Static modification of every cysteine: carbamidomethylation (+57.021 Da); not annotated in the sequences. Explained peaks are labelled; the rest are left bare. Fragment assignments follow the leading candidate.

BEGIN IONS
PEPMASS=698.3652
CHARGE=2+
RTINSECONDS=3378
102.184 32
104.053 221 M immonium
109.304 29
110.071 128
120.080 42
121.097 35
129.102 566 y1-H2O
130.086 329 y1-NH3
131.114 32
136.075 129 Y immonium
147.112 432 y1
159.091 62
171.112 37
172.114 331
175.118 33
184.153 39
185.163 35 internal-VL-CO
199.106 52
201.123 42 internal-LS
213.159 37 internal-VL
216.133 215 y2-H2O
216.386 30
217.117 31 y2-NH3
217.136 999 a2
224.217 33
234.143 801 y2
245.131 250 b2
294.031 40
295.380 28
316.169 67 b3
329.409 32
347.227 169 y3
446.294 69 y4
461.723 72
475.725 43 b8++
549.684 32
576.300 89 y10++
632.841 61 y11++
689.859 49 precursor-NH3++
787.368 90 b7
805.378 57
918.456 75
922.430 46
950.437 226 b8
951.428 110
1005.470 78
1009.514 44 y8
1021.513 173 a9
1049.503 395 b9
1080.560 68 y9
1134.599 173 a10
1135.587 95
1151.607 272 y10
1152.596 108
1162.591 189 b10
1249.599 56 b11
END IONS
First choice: MIAADREYVLSK [firm]
Monoisotopic mass: 1394.7228 Da
Mass error: -5.0 ppm
Share of listed intensity explained: 79%
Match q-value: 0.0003
Protein match: homocitrate synthase (DASC09_000470, A0AAV5QDG0)
Position in protein: 275-286
Measured neutral mass: 1394.716 Da

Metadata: Derived from Saccharomycopsis capsularis. Sample details: strain: CBS7262; material: cells; time: vegetative growth, 3 days; medium: YPD agar. The digest was prepared with trypsin. MS instrument: Q Exactive | fragmentation: HCD.